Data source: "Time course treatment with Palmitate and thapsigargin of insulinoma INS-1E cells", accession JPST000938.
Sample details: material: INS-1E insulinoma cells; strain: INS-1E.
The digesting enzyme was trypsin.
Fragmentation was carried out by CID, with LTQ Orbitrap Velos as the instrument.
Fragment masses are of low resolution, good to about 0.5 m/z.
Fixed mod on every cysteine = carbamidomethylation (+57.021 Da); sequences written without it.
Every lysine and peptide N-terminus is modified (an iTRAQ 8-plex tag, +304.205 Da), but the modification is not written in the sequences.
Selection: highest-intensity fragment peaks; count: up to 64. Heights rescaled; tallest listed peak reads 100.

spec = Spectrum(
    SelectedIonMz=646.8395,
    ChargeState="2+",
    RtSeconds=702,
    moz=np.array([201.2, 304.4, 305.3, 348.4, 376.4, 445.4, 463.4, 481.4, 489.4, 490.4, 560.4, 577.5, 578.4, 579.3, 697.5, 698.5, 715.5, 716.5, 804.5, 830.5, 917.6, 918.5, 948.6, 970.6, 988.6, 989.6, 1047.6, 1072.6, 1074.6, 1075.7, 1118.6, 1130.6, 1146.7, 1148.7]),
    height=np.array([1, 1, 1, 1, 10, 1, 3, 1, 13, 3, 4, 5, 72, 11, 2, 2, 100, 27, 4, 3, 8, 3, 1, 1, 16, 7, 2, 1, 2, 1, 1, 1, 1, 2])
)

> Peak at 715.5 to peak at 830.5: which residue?
The residue mass of aspartate (D) is 115.0, which matches the gap of 115.0.

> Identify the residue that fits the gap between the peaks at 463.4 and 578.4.
The separation is 115.0, consistent with aspartate (D) at residue mass 115.0.

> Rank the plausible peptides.
ASDPESGVAR
Probability: 99%

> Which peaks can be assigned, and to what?
376.4,b1
445.4,b2-H2O
463.4,b2
489.4,y5
490.4,y5 M+1
560.4,b3-H2O
578.4,b3
579.3,b3 M+1
697.5,y7-H2O
715.5,y7
716.5,y7 M+1
804.5,b5
830.5,y8
917.6,y9
918.5,y9 M+1
948.6,b7
1047.6,b8
1118.6,b9

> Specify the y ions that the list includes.
y5, y7, y8 and y9.